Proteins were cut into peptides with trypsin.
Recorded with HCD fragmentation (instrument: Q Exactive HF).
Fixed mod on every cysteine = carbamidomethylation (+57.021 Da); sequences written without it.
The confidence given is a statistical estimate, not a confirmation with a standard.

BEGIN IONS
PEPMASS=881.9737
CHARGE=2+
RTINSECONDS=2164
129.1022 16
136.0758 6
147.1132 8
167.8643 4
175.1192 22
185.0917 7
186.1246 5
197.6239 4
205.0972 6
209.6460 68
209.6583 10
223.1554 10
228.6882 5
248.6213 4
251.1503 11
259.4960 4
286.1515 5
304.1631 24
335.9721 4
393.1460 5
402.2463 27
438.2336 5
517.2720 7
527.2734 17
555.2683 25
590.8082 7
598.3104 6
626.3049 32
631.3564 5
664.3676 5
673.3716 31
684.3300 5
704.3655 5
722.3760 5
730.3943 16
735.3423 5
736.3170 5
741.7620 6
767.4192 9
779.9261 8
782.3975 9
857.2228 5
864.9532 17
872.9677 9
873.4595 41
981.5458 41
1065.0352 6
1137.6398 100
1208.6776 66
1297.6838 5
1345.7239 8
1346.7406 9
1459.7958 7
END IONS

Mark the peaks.
175.1192 y(1) +R | 402.2463 y(3) +NL | 517.2720 y(4) +D | 767.4192 y(6) +HI | 981.5458 y(8) +TL | 1137.6398 y(10) +GV | 1208.6776 y(11) +A | 1345.7239 y(12) +H | 673.3716 y(12)^2+ | 730.3943 y(13)^2+ +N | 779.9261 y(14)^2+ +V | 205.0972 b(2) +GF | 304.1631 b(3) +V | 555.2683 b(5) +NH | 626.3049 b(6) +A | 782.3975 b(8) +GV | 664.3676 y(12)-H2O^2+ | 286.1515 b(3)-H2O | 527.2734 a(5) | 598.3104 a(6) | 872.9677 parent-H2O^2+ | 873.4595 parent-NH3^2+ | 223.1554 internal-LH-CO | 251.1503 internal-LH

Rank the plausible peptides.
GFVNHAGVTLHIDNLR (near certain)

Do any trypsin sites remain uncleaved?
There are none.